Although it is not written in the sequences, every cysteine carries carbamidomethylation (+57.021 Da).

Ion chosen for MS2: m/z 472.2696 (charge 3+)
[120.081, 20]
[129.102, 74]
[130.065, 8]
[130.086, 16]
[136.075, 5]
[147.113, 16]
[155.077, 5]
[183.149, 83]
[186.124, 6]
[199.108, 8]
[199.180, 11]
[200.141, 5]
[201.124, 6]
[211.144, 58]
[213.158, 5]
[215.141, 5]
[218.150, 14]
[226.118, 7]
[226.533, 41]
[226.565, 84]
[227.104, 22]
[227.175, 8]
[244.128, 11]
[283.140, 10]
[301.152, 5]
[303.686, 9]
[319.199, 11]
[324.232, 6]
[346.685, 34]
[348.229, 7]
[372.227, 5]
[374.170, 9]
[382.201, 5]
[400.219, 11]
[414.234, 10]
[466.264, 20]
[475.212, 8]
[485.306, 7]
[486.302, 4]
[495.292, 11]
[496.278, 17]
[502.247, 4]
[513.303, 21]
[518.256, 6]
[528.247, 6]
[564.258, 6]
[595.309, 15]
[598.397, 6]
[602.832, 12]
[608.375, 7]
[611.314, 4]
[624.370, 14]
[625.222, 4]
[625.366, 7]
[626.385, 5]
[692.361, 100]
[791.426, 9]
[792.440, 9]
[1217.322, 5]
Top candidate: PLIGDKVPEFTAK
How sure: 0.99
Formula: C66H107N15O19 | Theoretical neutral mass: 1413.7868 Da | Explained intensity: 67% | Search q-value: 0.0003 | Source protein: Peroxiredoxin (CBS1_06530, A0AAE5XBZ0) | Protein's organism: Fervidobacterium changbaicum | Neutral mass: 1413.787 Da | Order taken from the database: P1-L2, G4-D5
Annotation:
y1+	147.113
y2+	218.150
y3+	319.199
y4+	466.264
y5+	595.309
y6+	692.361
y6++	346.685
y7+	791.426
y11++	602.832
b2+	211.144
b3+	324.232
b5+	496.278
b6+	624.370
y1-H2O+	129.102
y1-NH3+	130.086
y2-H2O+	200.141
y2-NH3+	201.124
b6-H2O++	303.686
a2+	183.149
PE-CO internal	199.108
LI-CO internal	199.180
PE internal	227.104
LI internal	227.175
DK internal	244.128
GDK internal	301.152
PEF internal	374.170
GDKV internal	400.219
IGDK internal	414.234
imm F	120.081

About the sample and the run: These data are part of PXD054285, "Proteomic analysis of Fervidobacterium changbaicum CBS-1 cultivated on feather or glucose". The sample derives from Fervidobacterium changbaicum. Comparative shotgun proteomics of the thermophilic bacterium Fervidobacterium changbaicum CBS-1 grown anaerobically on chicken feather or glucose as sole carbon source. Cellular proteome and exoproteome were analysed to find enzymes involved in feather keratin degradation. Bead-beating protein extraction, short SDS-PAGE migration, single band excision, cysteine alkylation, trypsin digestion; Exploris 480 data-dependent acquisition, label-free spectral counting. The sample: strain: CBS-1; genome: CP026721. Digestion: trypsin. Mass spectrometer used: Orbitrap Exploris 480.